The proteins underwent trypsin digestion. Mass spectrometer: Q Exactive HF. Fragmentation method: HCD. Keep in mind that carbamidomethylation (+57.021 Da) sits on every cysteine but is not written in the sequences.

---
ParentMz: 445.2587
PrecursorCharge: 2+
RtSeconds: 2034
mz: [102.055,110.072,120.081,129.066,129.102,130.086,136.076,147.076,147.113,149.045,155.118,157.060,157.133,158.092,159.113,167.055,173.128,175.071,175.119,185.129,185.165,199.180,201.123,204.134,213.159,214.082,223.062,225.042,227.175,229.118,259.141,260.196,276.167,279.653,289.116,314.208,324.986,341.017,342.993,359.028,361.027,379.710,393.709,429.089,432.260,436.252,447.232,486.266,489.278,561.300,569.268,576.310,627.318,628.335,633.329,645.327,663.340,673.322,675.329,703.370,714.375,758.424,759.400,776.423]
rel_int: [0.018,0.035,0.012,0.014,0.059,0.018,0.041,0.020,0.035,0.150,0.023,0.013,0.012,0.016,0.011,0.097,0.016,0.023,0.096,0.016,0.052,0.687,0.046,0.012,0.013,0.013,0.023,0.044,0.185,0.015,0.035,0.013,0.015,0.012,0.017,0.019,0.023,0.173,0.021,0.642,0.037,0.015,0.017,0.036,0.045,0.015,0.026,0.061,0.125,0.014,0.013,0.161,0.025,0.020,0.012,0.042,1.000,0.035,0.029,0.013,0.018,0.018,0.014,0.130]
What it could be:
  LLSSGGVTR (99%)
Modified residues: none
Molecular formula: C37H68N12O13
Monoisotopic mass: 888.5029 Da
Precursor error: -0.0 ppm
Cleavages seen: 7 of 8
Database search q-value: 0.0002
Measured neutral mass: 888.503 Da
Residues the ladder does not order: G6-V7
Interpreted peaks:
175.12  y1 +R
276.17  y2 +T
432.26  y4 +GV
489.28  y5 +G
576.31  y6 +S
663.34  y7 +S
776.42  y8 +L
227.18  b2 +LL
314.21  b3 +S
158.09  y1-NH3
259.14  y2-NH3
279.65  y6-H2O 2+
645.33  y7-H2O
758.42  y8-H2O
759.40  y8-NH3
379.71  y8-H2O 2+
199.18  a2
436.25  parent-H2O 2+
147.08  int(SS-CO)
157.06  int(SS-H2O)
173.13  int(LS-CO)
175.07  int(SS)
201.12  int(LS)
289.12  int(SSGG)